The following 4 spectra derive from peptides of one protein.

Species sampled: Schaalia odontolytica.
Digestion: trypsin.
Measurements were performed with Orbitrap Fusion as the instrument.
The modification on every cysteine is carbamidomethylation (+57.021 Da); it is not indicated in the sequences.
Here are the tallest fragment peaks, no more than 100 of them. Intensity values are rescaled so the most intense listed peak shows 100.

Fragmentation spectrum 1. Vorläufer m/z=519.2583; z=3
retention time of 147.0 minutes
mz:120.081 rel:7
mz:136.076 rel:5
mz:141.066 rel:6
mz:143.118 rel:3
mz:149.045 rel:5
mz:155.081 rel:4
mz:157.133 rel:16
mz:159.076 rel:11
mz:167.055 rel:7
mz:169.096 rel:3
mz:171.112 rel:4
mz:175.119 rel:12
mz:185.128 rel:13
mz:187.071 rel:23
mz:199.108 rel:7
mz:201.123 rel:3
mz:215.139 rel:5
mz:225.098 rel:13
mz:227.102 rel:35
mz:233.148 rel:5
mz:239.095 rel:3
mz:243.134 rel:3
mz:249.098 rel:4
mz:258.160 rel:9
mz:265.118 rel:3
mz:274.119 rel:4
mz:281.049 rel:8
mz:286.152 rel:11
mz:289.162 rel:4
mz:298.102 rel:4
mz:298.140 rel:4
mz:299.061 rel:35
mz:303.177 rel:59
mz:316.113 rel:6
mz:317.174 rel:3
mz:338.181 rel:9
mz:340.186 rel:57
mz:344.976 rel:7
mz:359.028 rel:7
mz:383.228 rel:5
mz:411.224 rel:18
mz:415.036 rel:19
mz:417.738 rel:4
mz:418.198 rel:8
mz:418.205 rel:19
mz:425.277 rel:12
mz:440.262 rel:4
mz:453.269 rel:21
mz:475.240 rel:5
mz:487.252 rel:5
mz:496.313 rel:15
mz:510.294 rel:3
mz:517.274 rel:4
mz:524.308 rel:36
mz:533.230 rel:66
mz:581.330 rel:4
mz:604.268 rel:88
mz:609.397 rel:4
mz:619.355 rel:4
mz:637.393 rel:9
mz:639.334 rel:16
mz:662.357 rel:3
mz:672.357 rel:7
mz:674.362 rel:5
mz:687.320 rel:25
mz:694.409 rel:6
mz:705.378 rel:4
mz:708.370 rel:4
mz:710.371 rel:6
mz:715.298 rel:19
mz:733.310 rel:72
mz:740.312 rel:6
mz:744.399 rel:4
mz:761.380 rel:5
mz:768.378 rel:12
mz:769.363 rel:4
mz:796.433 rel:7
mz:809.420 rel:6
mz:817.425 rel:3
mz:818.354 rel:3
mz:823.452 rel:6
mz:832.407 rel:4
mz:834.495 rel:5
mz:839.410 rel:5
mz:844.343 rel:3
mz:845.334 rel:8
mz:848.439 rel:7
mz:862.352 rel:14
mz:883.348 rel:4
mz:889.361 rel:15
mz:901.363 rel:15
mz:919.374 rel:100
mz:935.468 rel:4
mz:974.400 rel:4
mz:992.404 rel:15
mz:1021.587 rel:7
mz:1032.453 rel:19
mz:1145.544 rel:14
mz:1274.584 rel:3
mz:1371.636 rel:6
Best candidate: IAPELIGEEADDQR (99%)
Peak annotations:
175.119 y1 +R
303.177 y2 +Q
418.205 y3 +D
533.230 y4 +D
604.268 y5 +A
733.310 y6 +E
862.352 y7 +E
919.374 y8 +G
1032.453 y9 +I
1145.544 y10 +L
1274.584 y11 +E
1371.636 y12 +P
185.128 b2 +IA
411.224 b4 +PE
524.308 b5 +L
637.393 b6 +I
694.409 b7 +G
823.452 b8 +E
286.152 y2-NH3
715.298 y6-H2O
844.343 y7-H2O
845.334 y7-NH3
901.363 y8-H2O
157.133 a2
383.228 a4
496.313 a5
609.397 a6
143.118 int. IG-CO
159.076 int. GE-CO
169.096 int. AP
171.112 int. IG
187.071 int. GE
199.108 int. PE-CO
215.139 int. EL-CO
227.102 int. PE
243.134 int. EL
298.102 int. GEE-H2O
298.140 int. APE
316.113 int. GEE
340.186 int. PEL
453.269 int. PELI
510.294 int. PELIG
639.334 int. PELIGE

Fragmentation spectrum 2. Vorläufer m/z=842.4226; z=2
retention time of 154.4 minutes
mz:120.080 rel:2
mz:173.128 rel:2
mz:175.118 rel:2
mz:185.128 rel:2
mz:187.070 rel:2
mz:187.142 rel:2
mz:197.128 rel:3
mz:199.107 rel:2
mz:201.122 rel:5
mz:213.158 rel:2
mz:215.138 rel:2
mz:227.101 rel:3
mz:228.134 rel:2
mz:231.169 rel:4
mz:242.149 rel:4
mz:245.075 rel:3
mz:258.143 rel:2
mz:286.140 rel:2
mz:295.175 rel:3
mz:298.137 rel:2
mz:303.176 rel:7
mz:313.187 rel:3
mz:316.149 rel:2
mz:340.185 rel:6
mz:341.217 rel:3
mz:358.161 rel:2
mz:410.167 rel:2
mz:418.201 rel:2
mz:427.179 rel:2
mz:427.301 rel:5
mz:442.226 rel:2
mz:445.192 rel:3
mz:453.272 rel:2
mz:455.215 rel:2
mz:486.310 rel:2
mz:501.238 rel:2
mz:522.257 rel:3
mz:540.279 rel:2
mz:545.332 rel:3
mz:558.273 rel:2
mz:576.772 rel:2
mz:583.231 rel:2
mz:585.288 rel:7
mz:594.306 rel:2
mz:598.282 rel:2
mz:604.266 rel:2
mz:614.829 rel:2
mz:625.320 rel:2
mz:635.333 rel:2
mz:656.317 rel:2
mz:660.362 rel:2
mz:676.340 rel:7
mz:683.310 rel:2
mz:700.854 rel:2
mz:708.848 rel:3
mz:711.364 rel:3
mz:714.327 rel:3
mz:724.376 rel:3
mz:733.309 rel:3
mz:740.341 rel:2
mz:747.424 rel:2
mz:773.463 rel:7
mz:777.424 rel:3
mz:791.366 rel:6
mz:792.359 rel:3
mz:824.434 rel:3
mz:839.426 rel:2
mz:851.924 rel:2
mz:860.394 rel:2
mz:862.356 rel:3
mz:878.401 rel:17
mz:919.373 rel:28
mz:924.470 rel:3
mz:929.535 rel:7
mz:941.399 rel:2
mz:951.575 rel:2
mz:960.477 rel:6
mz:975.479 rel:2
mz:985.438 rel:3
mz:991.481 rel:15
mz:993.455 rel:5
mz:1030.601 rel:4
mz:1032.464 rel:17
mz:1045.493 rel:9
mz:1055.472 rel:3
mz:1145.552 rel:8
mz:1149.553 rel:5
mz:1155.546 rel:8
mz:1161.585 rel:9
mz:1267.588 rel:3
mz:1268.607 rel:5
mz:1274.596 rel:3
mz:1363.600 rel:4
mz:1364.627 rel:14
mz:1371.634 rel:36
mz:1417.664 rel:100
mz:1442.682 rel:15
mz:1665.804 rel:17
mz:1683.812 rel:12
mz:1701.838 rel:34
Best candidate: QIAPELIGEEADDQR (90%)
Peak annotations:
175.118 y1 +R
303.176 y2 +Q
418.201 y3 +D
604.266 y5 +AD
733.309 y6 +E
862.356 y7 +E
919.373 y8 +G
1032.464 y9 +I
1145.552 y10 +L
1274.596 y11 +E
1371.634 y12 +P
1442.682 y13 +A
242.149 b2 +QI
313.187 b3 +A
295.175 b3-H2O
522.257 b5-NH3
635.333 b6-NH3
1364.627 b13-NH3
1683.812 parent
298.137 int. APE
340.185 int. PEL
453.272 int. PELI

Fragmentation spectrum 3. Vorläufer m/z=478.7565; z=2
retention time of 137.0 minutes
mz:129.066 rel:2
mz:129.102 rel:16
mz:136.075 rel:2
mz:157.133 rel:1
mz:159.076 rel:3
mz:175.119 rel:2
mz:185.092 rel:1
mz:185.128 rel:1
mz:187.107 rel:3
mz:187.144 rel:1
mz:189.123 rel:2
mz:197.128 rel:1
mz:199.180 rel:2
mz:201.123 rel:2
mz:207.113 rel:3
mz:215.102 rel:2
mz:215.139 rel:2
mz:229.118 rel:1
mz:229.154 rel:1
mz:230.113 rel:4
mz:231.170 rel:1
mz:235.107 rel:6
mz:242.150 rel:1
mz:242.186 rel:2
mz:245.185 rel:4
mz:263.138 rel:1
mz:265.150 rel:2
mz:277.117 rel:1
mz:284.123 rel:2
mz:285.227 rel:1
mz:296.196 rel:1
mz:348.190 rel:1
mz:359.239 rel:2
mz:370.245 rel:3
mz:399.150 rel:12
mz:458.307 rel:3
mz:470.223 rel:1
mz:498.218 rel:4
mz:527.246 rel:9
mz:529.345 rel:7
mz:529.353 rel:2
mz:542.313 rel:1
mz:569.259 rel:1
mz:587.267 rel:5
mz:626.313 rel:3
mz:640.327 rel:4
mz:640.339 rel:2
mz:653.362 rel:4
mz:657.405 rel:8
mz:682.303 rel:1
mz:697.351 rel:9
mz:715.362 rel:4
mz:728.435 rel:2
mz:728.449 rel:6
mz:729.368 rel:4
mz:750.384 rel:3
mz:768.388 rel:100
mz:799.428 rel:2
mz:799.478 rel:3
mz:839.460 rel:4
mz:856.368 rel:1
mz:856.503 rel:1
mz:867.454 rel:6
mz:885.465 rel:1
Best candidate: AGLKPGEDVA (99%)
Peak annotations:
189.123 y2 +VA
587.267 y6
715.362 y7 +K
885.465 y9 +GL
129.066 b2 +AG
242.150 b3 +L
370.245 b4 +K
653.362 b7 +PGE
768.388 b8 +D
867.454 b9 +V
569.259 y6-H2O
697.351 y7-H2O
750.384 b8-H2O
839.460 a9
187.107 int. DV-CO
215.102 int. DV
242.186 int. LK
284.123 int. PGE
399.150 int. PGED
498.218 int. PGEDV

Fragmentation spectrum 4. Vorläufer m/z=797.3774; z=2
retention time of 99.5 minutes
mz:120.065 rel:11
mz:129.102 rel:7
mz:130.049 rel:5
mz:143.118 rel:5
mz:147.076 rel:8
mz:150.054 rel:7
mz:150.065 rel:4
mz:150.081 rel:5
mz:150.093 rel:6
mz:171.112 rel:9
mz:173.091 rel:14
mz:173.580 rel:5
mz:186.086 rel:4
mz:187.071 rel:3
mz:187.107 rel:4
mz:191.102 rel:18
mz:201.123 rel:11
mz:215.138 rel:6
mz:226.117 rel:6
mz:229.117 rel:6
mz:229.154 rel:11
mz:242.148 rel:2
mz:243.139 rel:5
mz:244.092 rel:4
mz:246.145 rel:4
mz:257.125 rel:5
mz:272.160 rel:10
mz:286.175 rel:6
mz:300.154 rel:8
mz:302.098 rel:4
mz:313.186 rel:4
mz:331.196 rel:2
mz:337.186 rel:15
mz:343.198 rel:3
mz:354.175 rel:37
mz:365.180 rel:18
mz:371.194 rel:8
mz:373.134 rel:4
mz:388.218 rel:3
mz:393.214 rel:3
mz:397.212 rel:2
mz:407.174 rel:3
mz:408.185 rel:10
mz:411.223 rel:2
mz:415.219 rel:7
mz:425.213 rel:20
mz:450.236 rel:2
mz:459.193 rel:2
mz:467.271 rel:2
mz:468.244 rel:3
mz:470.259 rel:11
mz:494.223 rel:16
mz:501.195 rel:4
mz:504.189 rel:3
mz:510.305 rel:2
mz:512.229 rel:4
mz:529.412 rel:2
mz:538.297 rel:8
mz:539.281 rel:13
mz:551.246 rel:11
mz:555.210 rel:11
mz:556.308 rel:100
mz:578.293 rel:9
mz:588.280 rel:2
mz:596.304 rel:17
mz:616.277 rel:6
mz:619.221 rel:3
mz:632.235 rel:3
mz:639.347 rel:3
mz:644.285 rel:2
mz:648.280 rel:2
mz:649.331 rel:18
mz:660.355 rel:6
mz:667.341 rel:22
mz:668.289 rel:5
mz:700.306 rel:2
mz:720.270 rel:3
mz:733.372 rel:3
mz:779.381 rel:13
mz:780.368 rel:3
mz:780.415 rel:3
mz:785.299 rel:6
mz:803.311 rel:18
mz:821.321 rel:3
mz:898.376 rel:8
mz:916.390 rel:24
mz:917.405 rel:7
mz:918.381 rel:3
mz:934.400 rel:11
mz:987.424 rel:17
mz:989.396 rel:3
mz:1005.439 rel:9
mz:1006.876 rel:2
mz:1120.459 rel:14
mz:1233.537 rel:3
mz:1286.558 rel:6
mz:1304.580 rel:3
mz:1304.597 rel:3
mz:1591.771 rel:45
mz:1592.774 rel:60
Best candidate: SGETEDTTIADLAVAT (99%)
Peak annotations:
120.065 y1 +T
191.102 y2 +A
660.355 y7
504.189 b5
619.221 b6 +D
720.270 b7 +T
821.321 b8 +T
934.400 b9 +I
1005.439 b10 +A
1120.459 b11 +D
1233.537 b12 +L
1304.580 b13 +A
173.091 y2-H2O
272.160 y3-H2O
343.198 y4-H2O
803.311 b8-H2O
916.390 b9-H2O
987.424 b10-H2O
1286.558 b13-H2O

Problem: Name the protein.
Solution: Enolase (eno, A0A2X0U5Q7).

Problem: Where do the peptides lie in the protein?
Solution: QIAPELIGEEADDQR (95-109), IAPELIGEEADDQR (96-109), AGLKPGEDVA (250-259), SGETEDTTIADLAVAT (386-401).

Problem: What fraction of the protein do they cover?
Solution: They account for 41 of the protein's 446 residues (9%).